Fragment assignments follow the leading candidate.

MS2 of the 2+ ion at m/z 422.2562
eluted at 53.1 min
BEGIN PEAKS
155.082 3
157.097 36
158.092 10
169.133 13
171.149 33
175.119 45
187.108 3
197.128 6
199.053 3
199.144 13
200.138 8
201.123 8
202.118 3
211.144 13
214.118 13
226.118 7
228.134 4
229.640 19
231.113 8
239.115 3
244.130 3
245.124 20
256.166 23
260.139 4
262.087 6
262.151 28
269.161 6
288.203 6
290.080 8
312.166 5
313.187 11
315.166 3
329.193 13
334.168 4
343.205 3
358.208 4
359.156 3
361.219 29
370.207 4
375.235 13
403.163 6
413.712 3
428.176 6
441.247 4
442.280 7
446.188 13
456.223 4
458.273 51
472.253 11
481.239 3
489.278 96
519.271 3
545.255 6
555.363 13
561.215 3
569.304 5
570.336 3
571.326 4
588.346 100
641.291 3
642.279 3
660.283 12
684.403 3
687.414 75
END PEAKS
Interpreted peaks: b(2)+ 157.097, y(1)-NH3+ 158.092, internal VV-CO 171.149, y(1)+ 175.119, internal VV 199.144, internal NI-CO 200.138, internal IS 201.123, internal VN 214.118, internal NI 228.134, y(2)-NH3+ 245.124, b(3)+ 256.166, y(2)+ 262.151, internal VVN 313.187, internal NIS 315.166, y(3)-NH3+ 358.208, y(3)+ 375.235, y(4)-NH3+ 472.253, y(4)+ 489.278, y(5)-H2O+ 570.336, y(5)-NH3+ 571.326, y(5)+ 588.346, y(6)+ 687.414
Peptide call: GVVVNISR
Posterior probability: 99%
Chemical formula: C36H66N12O11 | Precursor mass error: +0.5 ppm | Share of listed intensity explained: 63% | Protein: D-isomer specific 2-hydroxyacid dehydrogenase family protein (SPO2422, Q5LQR6) | Taxon: Ruegeria pomeroyi | Residues whose order the peaks leave open: G1-V2

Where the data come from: Organisms in this study: Alteromonas macleodii and Ruegeria pomeroyi DSS-3. Conditions of this sample: strain: DSS-3; material: cells; medium: glucose + acetate. Digested with trypsin. Spectra from Orbitrap Fusion.